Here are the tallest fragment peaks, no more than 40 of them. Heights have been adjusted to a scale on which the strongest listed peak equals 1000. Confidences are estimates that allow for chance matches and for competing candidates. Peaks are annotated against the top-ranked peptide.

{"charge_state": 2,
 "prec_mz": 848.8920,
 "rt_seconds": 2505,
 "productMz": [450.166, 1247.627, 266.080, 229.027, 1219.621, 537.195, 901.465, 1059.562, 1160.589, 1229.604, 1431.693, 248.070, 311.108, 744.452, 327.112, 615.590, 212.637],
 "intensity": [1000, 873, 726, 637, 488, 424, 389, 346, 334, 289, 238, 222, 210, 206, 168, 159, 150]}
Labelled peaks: {"266.080": "y2 +C[Carbamidomethyl]S", "450.166": "y4 +PS", "537.195": "y5 +S", "901.465": "b8", "1059.562": "b10 +SA", "1160.589": "b11 +T", "1247.627": "b12 +S", "1431.693": "b14 +PS", "248.070": "y2-H2O", "1229.604": "b12-H2O", "1219.621": "a12"}
Top candidate: RLSQSSLESATSPSC[Carbamidomethyl]S
ID confidence: very likely
Not ruled out: -
PTMs: carbamidomethylation on C15; Elemental formula: C66H113N21O29S; Monoisotopic mass: 1695.7734 Da; Mass error: -2.3 ppm; Bonds covered: 5 of 15; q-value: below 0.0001; From protein: Regulating synaptic membrane exocytosis protein 3 (RIMS3, Q9UJD0); Precursor neutral mass: 1695.769 Da

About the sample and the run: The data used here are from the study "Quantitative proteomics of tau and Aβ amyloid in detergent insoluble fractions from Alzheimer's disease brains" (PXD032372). The origin of the sample is Homo sapiens. Sample details: material: frontal cortex; clinical group: Alzheimer's disease. The proteins were cleaved with trypsin. Spectra were recorded on Orbitrap Eclipse using HCD fragmentation.